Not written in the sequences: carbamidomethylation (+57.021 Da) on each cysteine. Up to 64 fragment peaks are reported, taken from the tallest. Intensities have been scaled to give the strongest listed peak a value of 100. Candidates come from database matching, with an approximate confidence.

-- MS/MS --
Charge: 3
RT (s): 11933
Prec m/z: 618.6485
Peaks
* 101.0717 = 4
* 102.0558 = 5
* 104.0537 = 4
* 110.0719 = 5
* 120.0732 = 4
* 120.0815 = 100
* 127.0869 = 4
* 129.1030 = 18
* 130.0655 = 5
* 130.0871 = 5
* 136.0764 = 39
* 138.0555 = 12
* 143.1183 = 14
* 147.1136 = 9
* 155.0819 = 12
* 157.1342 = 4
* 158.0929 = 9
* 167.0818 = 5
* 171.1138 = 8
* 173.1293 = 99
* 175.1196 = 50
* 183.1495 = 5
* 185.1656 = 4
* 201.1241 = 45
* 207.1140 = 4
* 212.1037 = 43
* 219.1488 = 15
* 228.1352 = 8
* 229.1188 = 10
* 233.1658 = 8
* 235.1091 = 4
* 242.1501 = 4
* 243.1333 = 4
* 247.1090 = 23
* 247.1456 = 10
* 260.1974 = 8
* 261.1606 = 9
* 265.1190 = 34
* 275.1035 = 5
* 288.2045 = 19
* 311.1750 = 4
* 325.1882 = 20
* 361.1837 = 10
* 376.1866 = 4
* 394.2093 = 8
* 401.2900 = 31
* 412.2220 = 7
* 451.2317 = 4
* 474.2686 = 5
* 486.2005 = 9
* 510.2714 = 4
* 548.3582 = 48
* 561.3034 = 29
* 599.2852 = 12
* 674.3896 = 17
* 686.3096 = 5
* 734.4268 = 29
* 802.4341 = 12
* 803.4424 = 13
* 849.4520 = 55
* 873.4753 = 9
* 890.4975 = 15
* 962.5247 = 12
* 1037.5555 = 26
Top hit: EYPNLSTSLDDAFLLR
Posterior probability: 0.90
Other contenders: none found
Mods: none
Elemental formula: C83H128N20O28
Calculated monoisotopic mass: 1852.9207 Da
Error: +1.6 ppm
Protein match: Alpha-tocopherol transfer protein-like (TTPAL, Q9BTX7)
Location: 68-83
Species: Homo sapiens
Assignments: 175.12 [y1] | 288.20 [y2] | 401.29 [y3] | 548.36 [y4] | 734.43 [y6] | 849.45 [y7] | 158.09 [y1-NH3] | 275.10 [b2-H2O] | 486.20 [b4-H2O] | 599.29 [b5-H2O] | 102.06 [a1] | 265.12 [a2] | 173.13 [int LS-CO] | 201.12 [int LS] | 212.10 [int PN] | 228.14 [int NL] | 229.12 [int LD] | 233.17 [int FL-CO] | 261.16 [int FL] | 325.19 [int PNL] | 412.22 [int PNLS] | 120.08 [imm. F] | 136.08 [imm. Y]

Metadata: Organism(s): Homo sapiens. Sample conditions: method: Q Exactive, LC-MS/MS. The protein sample was treated with trypsin for digestion. The method of fragmentation was HCD.